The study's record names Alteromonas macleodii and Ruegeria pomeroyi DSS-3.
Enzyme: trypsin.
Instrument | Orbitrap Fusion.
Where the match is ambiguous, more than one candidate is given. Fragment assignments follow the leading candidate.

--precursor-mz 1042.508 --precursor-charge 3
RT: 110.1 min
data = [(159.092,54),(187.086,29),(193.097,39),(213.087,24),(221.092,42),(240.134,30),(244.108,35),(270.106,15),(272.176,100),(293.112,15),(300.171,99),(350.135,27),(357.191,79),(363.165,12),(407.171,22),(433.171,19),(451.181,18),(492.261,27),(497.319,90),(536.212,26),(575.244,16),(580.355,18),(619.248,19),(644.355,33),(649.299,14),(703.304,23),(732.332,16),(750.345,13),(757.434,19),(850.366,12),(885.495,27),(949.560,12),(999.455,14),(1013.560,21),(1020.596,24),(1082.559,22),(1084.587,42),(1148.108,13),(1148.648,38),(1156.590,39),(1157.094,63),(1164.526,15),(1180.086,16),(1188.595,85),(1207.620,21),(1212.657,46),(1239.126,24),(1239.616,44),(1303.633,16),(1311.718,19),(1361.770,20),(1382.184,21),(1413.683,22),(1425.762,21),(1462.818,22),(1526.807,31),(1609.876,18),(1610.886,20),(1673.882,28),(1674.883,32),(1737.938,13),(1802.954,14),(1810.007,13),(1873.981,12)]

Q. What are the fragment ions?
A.
y4	497.319
y5 +M(ox)	644.355
y6 +L	757.434
y7 +Q	885.495
y8 +Q	1013.560
y9 +A	1084.587
y10 +Q	1212.657
y11 +V	1311.718
y12 +N	1425.762
y13 +T	1526.807
y14 +F	1673.882
y19 2+	1082.559
y21 2+ +PD	1188.595
y22 2+ +T	1239.126
y23 2+ +E	1303.633
y25 2+ +GY	1413.683
b2 +IW	300.171
b3 +G	357.191
b5 +YE	649.299
b6 +T	750.345
y5-CH4SO	580.355
y8-CH4SO	949.560
y9-CH4SO	1020.596
y10-CH4SO	1148.648
y12-CH4SO	1361.770
y13-CH4SO	1462.818
y14-CH4SO	1609.876
y15-CH4SO	1737.938
y21-CH4SO 2+	1156.590
y21-NH3 2+	1180.086
b6-H2O	732.332
a2	272.176
internal GY-CO	193.097
internal PD	213.087
internal GY	221.092
internal WG	244.108
internal PDG	270.106
internal YE	293.112
internal GYE	350.135
internal FTN	363.165
internal WGY	407.171
internal GYET	451.181
internal WGYE	536.212
internal PDGSFA	575.244
immonium W	159.092
y21-CH4SO 2+ M+1	1157.094
y14-CH4SO M+1	1610.886
y14 M+1	1674.883

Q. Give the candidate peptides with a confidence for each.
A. IWGYETPDGSFAQFTNVQAQQLM(ox)PRPK (0.99)